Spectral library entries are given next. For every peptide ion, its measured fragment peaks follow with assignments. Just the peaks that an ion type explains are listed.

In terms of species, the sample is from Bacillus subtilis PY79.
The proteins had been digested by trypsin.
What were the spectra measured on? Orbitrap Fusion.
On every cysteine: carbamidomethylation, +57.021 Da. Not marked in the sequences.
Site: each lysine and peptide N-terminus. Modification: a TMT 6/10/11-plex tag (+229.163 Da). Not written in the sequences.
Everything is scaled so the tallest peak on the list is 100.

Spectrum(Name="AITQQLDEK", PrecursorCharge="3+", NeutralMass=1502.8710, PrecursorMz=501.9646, msms=[
    (771.459,21,"b5"),
    (733.431,19,"y4"),
    (643.400,38,"b4"),
    (625.389,19,"b4-H2O"),
    (620.348,70,"y3"),
    (515.341,40,"b3"),
    (505.320,42,"y2"),
    (497.330,47,"b3-H2O"),
    (487.309,11,"y2-H2O"),
    (414.293,48,"b2"),
    (386.298,13,"a2"),
    (376.277,100,"y1"),
    (301.208,29,"b1"),
    (230.171,56,"intact tag"),
    (101.071,15,"imm. Q")
])
Probability correct: 0.99

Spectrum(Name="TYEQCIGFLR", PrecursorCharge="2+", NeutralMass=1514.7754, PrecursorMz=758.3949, msms=[
    (1185.576,20,"y9"),
    (1081.523,30,"b7"),
    (1024.501,9,"b6"),
    (1022.514,14,"y8"),
    (911.417,38,"b5"),
    (893.470,21,"y7"),
    (883.422,19,"a5"),
    (751.386,31,"b4"),
    (623.326,30,"b3"),
    (605.380,7,"y5"),
    (595.332,7,"a3"),
    (494.283,14,"b2"),
    (492.296,9,"y4"),
    (331.219,19,"b1"),
    (303.224,10,"a1"),
    (230.171,100,"intact tag"),
    (175.119,33,"y1"),
    (136.076,19,"imm. Y"),
    (120.081,28,"imm. F")
])
Probability correct: 0.99